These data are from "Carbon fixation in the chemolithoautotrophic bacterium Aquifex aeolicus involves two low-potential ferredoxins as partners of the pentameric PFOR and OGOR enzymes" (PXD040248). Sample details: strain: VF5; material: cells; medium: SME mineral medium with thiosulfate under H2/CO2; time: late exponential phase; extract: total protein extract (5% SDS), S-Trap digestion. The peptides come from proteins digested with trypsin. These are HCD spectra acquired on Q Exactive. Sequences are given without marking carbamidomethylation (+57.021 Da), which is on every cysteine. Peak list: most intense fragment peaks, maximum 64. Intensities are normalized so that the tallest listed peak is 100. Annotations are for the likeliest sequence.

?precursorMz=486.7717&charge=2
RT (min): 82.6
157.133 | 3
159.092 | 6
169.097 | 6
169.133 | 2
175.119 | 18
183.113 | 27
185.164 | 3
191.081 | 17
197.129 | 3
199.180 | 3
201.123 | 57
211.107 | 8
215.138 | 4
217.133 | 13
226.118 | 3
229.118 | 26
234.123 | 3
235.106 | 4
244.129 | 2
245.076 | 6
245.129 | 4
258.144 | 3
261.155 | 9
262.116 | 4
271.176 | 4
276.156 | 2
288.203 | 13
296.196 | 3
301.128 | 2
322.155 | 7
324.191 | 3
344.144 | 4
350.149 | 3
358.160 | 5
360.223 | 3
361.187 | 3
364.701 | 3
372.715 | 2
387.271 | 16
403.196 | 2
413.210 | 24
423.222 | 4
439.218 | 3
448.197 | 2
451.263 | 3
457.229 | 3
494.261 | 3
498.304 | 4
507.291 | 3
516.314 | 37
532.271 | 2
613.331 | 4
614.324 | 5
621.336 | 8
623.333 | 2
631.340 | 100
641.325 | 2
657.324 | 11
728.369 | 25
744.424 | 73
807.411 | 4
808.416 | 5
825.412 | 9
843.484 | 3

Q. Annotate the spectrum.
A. 175.119 = y1 +R; 288.203 = y2 +L; 387.271 = y3 +V; 516.314 = y4 +E; 631.340 = y5 +D; 744.424 = y6 +I; 372.715 = y6^2; 229.118 = b2 +EV; 457.229 = b4 +ID; 271.176 = y2-NH3; 498.304 = y4-H2O; 613.331 = y5-H2O; 211.107 = b2-H2O; 324.191 = b3-H2O; 439.218 = b4-H2O; 201.123 = a2; 245.076 = int DE; 344.144 = int DEV; 358.160 = int IDE

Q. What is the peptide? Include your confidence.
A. EVIDEVLR [99%]

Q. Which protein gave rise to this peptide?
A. NADH dehydrogenase I chain G (nuoG, O66748), residues 324 to 331.